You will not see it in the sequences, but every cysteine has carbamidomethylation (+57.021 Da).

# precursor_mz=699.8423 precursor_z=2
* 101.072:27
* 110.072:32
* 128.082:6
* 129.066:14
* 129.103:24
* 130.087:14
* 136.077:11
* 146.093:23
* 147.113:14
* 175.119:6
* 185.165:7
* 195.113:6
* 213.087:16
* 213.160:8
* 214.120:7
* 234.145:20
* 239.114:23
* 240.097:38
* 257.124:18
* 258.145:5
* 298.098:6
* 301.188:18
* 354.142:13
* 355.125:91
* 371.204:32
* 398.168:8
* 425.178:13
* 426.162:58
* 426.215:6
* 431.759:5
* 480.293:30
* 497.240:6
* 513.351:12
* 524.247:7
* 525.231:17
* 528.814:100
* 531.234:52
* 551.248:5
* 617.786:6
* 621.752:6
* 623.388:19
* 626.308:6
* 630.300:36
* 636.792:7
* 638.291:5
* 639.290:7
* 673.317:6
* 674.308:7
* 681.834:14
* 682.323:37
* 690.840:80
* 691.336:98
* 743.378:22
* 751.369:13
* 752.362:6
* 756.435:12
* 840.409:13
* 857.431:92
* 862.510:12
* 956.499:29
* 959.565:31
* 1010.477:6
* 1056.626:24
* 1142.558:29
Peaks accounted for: 101.07: a1, 110.07: imm(H), 129.10: y1-H2O, 130.09: y1-NH3, 147.11: y1, 185.17: IV-CO internal, 213.16: IV internal, 214.12: VN internal, 234.15: y2, 239.11: b2-H2O, 240.10: b2-NH3, 257.12: b2, 298.10: CH internal, 354.14: b3-H2O, 355.13: b3-NH3, 371.20: y3, 425.18: b4-H2O, 426.16: b4-NH3, 524.25: b5-H2O, 525.23: b5-NH3, 531.23: y4, 617.79: b11-H2O++, 630.30: y5, 638.29: b6-H2O, 690.84: precursor-H2O++, 691.34: precursor-NH3++, 751.37: b7-H2O, 752.36: b7-NH3, 840.41: y7-NH3, 857.43: y7, 956.50: y8, 1010.48: b9-H2O, 1142.56: y10
Proposed peptide: QQDAVNIVCHSK
Chance of being right: 0.99
Mods: only the fixed ones
Chemical formula: C57H95N19O20S
Matched intensity: 66%
Source protein: 26S proteasome non-ATPase regulatory subunit 4 (PSMD4, P55036)
Organism: Homo sapiens
Neutral mass: 1397.670 Da
Residues whose order the peaks leave open: D3-A4, N6-I7

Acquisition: The sample comes from Homo sapiens. Recorded for this sample: run type: fraction series; strain: Hep3B; material: cells; health: hepatocellular carcinoma; method: Q Exactive, data-dependent LC-MS/MS; fraction: fraction 23. Tandem mass spectra were obtained by HCD.